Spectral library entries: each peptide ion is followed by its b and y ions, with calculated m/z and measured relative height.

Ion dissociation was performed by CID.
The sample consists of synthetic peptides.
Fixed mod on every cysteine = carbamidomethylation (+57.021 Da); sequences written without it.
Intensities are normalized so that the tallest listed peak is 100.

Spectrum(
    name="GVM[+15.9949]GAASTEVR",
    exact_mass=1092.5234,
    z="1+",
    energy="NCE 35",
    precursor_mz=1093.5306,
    peakList=[(403.230, 38, "y3+"), (503.228, 14, "b6+"), (504.278, 68, "y4+"), (590.260, 5, "b7+"), (591.310, 38, "y5+"), (662.347, 24, "y6+"), (733.384, 18, "y7+"), (790.405, 100, "y8+"), (820.351, 21, "b9+"), (919.419, 56, "b10+"), (937.441, 45, "y9+"), (1036.509, 20, "y10+")]
)

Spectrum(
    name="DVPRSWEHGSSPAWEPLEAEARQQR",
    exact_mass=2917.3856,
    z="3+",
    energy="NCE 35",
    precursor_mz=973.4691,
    peakList=[(329.691, 17, "y5++"), (429.731, 25, "y7++"), (599.320, 100, "y10++"), (658.374, 17, "y5+"), (703.826, 17, "b13++"), (840.926, 42, "y14++"), (858.454, 8, "y7+"), (861.387, 25, "b15++"), (870.410, 33, "b7+"), (884.442, 17, "y15++"), (909.913, 17, "b16++"), (927.958, 17, "y16++"), (956.469, 42, "y17++"), (1007.469, 8, "b8+"), (1024.999, 100, "y18++"), (1182.559, 17, "y20++"), (1197.633, 17, "y10+"), (1226.075, 33, "y21++"), (1372.644, 17, "b24++"), (1721.767, 17, "b15+")]
)

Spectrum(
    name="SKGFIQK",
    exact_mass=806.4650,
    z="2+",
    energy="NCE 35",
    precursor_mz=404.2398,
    peakList=[(147.113, 7, "y1+"), (216.134, 16, "b2+"), (275.171, 7, "y2+"), (360.724, 11, "y6++"), (388.255, 5, "y3+"), (420.224, 1, "b4+"), (533.308, 5, "b5+"), (535.324, 5, "y4+"), (592.345, 100, "y5+"), (661.367, 7, "b6+")]
)

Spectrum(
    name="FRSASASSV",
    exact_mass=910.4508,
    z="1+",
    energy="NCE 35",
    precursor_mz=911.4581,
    peakList=[(292.150, 2, "y3+"), (304.177, 34, "b2+"), (363.187, 10, "y4+"), (391.209, 17, "b3+"), (450.219, 5, "y5+"), (462.246, 15, "b4+"), (521.257, 11, "y6+"), (549.278, 20, "b5+"), (608.289, 7, "y7+"), (620.315, 21, "b6+"), (707.347, 30, "b7+"), (764.390, 24, "y8+"), (794.379, 100, "b8+")]
)

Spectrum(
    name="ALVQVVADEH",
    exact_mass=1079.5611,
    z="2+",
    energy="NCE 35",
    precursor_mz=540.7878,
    peakList=[(185.128, 18, "b2+"), (284.197, 21, "b3+"), (285.119, 12, "y2+"), (285.630, 2, "y5++"), (399.193, 10, "y7++"), (400.146, 42, "y3+"), (412.255, 21, "b4+"), (448.727, 100, "y8++"), (471.183, 56, "y4+"), (505.269, 6, "y9++"), (511.324, 66, "b5+"), (570.252, 92, "y5+"), (610.392, 47, "b6+"), (669.320, 52, "y6+"), (681.429, 28, "b7+"), (796.456, 13, "b8+"), (797.379, 62, "y7+"), (896.447, 33, "y8+"), (925.499, 3, "b9+")]
)

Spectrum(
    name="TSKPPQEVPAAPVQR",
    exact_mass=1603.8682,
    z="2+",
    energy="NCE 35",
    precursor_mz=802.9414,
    peakList=[(317.182, 1, "b3+"), (499.299, 6, "y4+"), (570.336, 2, "y5+"), (596.328, 2, "y11++"), (639.346, 1, "b6+"), (644.854, 100, "y12++"), (708.902, 16, "y13++"), (738.426, 34, "y7+"), (752.418, 2, "y14++"), (768.389, 3, "b7+"), (837.494, 9, "y8+"), (867.457, 7, "b8+"), (966.537, 3, "y9+"), (1106.584, 3, "b11+"), (1191.648, 7, "y11+"), (1288.701, 19, "y12+")]
)

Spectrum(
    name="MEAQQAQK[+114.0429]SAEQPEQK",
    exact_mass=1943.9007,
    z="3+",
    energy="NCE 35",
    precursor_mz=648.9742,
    peakList=[(261.090, 11, "b2+"), (275.171, 2, "y2+"), (332.127, 5, "b3+"), (460.186, 5, "b4+"), (501.267, 26, "y4+"), (515.243, 3, "b8++"), (558.759, 2, "b9++"), (579.791, 15, "y9++"), (588.245, 6, "b5+"), (594.277, 4, "b10++"), (629.325, 8, "y5+"), (658.799, 4, "b11++"), (659.282, 6, "b6+"), (679.339, 13, "y11++"), (722.828, 10, "b12++"), (743.368, 11, "y12++"), (758.368, 19, "y6+"), (771.354, 2, "b13++"), (787.340, 8, "b7+"), (807.398, 6, "y13++"), (829.405, 10, "y7+"), (835.876, 3, "b14++"), (842.916, 100, "y14++"), (899.905, 5, "b15++"), (907.437, 22, "y15++"), (916.437, 12, "y8+"), (1029.478, 1, "b8+"), (1158.575, 1, "y9+")]
)